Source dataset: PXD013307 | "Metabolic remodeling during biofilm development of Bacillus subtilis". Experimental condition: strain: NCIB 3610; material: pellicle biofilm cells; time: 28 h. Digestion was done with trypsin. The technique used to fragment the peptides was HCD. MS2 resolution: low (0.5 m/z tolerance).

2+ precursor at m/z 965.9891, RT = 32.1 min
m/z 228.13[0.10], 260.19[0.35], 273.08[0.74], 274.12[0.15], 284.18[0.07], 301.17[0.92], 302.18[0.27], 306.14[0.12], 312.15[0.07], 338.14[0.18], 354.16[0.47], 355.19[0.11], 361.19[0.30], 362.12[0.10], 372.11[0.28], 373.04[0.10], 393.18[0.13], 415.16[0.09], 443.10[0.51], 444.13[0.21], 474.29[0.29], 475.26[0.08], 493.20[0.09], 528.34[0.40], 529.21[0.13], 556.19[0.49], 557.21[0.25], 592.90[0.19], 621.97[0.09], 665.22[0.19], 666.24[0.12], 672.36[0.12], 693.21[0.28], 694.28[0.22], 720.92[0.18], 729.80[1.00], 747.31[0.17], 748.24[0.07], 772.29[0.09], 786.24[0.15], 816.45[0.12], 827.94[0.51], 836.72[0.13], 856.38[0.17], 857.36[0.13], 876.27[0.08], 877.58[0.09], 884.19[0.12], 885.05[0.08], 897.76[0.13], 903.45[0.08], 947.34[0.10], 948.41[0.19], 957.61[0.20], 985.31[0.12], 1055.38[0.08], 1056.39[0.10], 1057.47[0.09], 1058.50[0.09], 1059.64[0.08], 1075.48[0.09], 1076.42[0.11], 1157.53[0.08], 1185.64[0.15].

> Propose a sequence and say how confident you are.
1) HYAALHYQAEGTDLTIK: 99%

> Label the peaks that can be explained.
260.19 [y2+], 361.19 [y3+], 474.29 [y4+], 747.31 [y7+], 876.27 [y8+], 947.34 [y9+], 1075.48 [y10+], 301.17 [b2+], 372.11 [b3+], 443.10 [b4+], 556.19 [b5+], 693.21 [b6+], 856.38 [b7+], 1055.38 [b9+], 592.90 [b10++], 729.80 [b13++], 672.36 [y6-H2O+], 284.18 [b2-NH3+], 354.16 [b3-H2O+], 273.08 [a2+], 415.16 [a4+], 665.22 [a6+], 528.34 [b9++ or a5+], 355.19 [b3-H2O+ isotope], 362.12 [y3+ isotope], 373.04 [b3+ isotope], 444.13 [b4+ isotope], 475.26 [y4+ isotope], 748.24 [y7+ isotope]

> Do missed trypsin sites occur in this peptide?
No missed sites.

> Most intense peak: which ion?
m/z 729.80 is identified as b13++, representing the first 13 residues (HYAALHYQAEGTD), charge 2+.

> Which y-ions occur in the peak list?
y2, y3, y4, y7, y8, y9 and y10.